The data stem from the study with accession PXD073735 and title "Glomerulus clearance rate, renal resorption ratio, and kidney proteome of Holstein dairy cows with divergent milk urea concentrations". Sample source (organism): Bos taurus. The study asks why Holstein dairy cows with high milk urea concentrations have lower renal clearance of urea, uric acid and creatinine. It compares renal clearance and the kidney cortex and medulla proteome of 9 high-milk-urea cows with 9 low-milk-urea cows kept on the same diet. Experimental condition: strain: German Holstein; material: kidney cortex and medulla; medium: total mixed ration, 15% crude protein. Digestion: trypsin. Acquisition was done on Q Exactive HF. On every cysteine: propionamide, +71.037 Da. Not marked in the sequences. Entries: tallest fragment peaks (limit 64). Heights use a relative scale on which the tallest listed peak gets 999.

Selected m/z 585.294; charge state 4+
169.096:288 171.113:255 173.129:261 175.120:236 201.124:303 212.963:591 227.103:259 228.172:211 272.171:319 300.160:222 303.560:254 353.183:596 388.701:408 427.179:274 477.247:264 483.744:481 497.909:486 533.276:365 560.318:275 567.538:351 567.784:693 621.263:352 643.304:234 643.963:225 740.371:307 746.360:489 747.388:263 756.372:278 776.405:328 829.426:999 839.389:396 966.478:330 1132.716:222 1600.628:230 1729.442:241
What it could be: {"APEIHLDAPDVDVHGPDWNLK": "firm, 99%"}
Molecular formula: C105H156N28O33
Monoisotopic mass: 2337.1390 Da
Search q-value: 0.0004
Protein match: AHNAK nucleoprotein (AHNAK, A0A3Q1NE82)
Organism: Bos taurus
Observed mass: 2337.147 Da
Fragment annotation:
560.318,y4
829.426,y7
966.478,y8
483.744,y8^2
533.276,y9^2
746.360,y13^2
497.909,y13^3
839.389,y15^2
643.304,y17^3
756.372,y20^3
169.096,b2
776.405,b7
388.701,b7^2
227.103,int PE
427.179,int PDVD
477.247,int PEIH